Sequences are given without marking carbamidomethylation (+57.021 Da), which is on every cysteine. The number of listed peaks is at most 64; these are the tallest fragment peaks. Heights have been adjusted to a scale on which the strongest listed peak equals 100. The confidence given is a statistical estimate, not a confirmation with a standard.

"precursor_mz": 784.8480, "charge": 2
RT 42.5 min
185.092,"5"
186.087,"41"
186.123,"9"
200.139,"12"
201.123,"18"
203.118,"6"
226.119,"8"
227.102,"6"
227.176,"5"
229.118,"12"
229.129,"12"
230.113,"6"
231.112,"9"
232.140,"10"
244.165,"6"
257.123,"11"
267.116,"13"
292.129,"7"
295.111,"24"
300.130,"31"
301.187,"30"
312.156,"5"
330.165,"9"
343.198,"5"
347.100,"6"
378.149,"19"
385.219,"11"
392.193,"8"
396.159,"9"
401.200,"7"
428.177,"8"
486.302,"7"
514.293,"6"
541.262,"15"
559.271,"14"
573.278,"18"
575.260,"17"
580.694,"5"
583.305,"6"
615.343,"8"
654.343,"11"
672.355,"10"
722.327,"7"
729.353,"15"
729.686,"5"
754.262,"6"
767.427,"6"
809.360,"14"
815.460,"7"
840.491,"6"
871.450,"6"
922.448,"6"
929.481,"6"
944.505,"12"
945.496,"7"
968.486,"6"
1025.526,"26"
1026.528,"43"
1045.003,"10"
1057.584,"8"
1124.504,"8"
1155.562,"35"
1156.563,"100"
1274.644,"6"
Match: DLSESDISFPMDGR
Confidence in the match: 90%
Lower-ranked matches: n/a
Mods: none | Error: -0.6 ppm | Bond coverage: 7 of 13 | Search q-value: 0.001 | Protein: Clustered mitochondria protein homolog (CLU1, G0S6Y4) | Order not shown by the fragments: D1-L2, S3-E4, S5-D6, P10-D12, G13-R14
Peak assignments: 201.123 a2, 229.118 b2, 232.140 y2, 575.260 y5, 722.327 y6, 809.360 y7, 922.448 y8, 1124.504 y10

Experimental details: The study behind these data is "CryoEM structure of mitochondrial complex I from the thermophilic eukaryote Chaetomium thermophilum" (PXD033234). Organism: Thermochaetoides thermophila. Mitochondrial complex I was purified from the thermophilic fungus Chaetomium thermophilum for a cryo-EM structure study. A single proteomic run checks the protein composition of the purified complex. Sample details: material: purified mitochondrial complex I. The protease used was trypsin. The measurements used Orbitrap Fusion Lumos as the mass spectrometer and HCD for fragmentation.